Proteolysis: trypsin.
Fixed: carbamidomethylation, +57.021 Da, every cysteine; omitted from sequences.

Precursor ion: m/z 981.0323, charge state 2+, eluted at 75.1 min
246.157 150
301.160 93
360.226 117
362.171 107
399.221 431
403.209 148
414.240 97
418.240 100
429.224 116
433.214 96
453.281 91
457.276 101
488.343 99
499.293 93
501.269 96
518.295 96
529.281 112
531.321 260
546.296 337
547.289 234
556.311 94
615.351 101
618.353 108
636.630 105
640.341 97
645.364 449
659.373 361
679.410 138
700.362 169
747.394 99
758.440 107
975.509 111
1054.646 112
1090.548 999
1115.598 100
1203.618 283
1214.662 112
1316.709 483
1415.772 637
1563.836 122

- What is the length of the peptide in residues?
  18 residues in total.

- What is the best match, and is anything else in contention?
  DALVFVLIDEVESLTAAR [very strong, 99%]

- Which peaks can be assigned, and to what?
  y10 (1090.548) | y13 (1415.772) | y12 (1316.709) | b6 (645.364) | b4 (399.221) | b5 (546.296) | y11 (1203.618) | y5 (531.321) | y2 (246.157) | LVF internal (360.226) | b11 (1214.662) | y9 (975.509) | y6 (618.353) | b7 (758.440) | y4 (418.240) | b10 (1115.598) | y7 (747.394) | a5 (518.295)

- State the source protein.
  Pachytene checkpoint protein 2 homolog (TRIP13, Q15645), residues 244 to 261.

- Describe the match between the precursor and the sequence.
  Theoretical m/z 981.0331; mass error -0.8 ppm.